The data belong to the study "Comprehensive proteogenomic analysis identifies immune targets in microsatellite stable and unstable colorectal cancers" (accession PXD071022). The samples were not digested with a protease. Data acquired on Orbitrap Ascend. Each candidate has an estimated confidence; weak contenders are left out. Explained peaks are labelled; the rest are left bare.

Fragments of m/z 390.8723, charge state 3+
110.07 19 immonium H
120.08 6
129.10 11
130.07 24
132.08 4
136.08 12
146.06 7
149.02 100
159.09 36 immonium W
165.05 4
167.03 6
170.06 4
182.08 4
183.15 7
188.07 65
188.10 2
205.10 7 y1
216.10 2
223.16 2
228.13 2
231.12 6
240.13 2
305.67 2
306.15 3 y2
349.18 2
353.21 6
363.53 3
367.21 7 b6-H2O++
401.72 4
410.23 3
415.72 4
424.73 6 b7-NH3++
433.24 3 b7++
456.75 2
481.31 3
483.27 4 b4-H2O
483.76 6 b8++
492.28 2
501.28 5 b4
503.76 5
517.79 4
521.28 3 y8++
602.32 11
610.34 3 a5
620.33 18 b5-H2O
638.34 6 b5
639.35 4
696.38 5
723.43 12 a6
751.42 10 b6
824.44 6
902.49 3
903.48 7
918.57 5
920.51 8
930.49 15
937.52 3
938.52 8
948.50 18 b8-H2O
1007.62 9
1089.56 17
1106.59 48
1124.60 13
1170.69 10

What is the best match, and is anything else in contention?
ESRKHINTW
Certainty: 99%

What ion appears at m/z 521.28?
Identity of m/z 521.28: y8++ - the last 8 residues (SRKHINTW), charge 2+.

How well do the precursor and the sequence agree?
The m/z calculates to 390.8720, so the error is +0.8 ppm.

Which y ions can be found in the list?
y1, y2 and y8.